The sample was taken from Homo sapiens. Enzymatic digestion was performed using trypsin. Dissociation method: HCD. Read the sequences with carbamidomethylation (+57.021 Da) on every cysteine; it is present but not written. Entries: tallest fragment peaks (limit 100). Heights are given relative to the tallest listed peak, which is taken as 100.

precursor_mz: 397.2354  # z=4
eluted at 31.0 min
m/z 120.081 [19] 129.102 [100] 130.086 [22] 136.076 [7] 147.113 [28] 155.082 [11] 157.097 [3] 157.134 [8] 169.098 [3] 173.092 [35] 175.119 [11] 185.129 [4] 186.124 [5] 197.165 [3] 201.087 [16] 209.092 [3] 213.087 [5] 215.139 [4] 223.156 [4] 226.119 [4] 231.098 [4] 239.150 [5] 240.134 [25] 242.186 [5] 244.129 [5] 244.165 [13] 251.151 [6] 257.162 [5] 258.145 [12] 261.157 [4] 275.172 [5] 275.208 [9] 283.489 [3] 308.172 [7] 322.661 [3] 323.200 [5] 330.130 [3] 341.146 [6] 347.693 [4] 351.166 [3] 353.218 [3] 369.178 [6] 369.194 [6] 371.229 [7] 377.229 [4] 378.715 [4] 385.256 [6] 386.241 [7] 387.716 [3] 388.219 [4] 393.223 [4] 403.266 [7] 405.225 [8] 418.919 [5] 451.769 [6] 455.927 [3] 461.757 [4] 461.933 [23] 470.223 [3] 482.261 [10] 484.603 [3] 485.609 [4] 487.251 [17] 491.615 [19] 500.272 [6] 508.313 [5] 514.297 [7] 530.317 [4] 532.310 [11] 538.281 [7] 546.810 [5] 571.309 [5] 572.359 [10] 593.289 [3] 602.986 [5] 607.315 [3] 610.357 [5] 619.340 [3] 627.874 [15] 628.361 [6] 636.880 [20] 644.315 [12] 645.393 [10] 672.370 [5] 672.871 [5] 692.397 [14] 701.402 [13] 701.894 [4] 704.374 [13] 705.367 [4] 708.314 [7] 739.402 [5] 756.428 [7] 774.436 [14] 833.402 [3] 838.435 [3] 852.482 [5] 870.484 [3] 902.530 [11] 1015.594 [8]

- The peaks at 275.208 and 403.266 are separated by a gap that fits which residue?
  The spacing comes out at 128.058. That corresponds to glutamine (Q), residue mass 128.059.

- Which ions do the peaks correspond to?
  129.102 [y_1-H2O+], 130.086 [y_1-NH3+], 147.113 [y_1+], 157.134 [a_2+], 185.129 [b_2+], 258.145 [y_4-NH3++], 275.208 [y_2+], 323.200 [y_5++], 330.130 [internal-AEE], 353.218 [internal-EKI-H2O], 371.229 [internal-EKI], 378.715 [y_6-H2O++], 385.256 [y_3-H2O+], 386.241 [y_3-NH3+], 403.266 [y_3+], 451.769 [y_7++], 491.615 [y_12+++], 500.272 [internal-EEKI], 508.313 [y_8++], 514.297 [y_4-H2O+], 532.310 [y_4+], 571.309 [b_5+], 572.359 [y_9++], 627.874 [y_10-H2O++], 628.361 [y_5-NH3+], 636.880 [y_10++], 645.393 [y_5+], 692.397 [y_11-H2O++], 701.402 [y_11++], 756.428 [y_6-H2O+], 774.436 [y_6+], 902.530 [y_7+]

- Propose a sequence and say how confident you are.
  IAEEKIKELEQKK
Estimated confidence: very high, 99%
Next best: none found

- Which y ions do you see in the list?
  y1, y2, y3, y4, y5, y6, y7, y8, y9, y10, y11 and y12.

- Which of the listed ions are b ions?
  b2 and b5.

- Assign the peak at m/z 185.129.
  m/z 185.129 corresponds to b_2+, i.e. the first 2 residues (IA), charge 1+.

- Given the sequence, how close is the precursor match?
  The computed m/z is 397.2344; the error is therefore +2.4 ppm.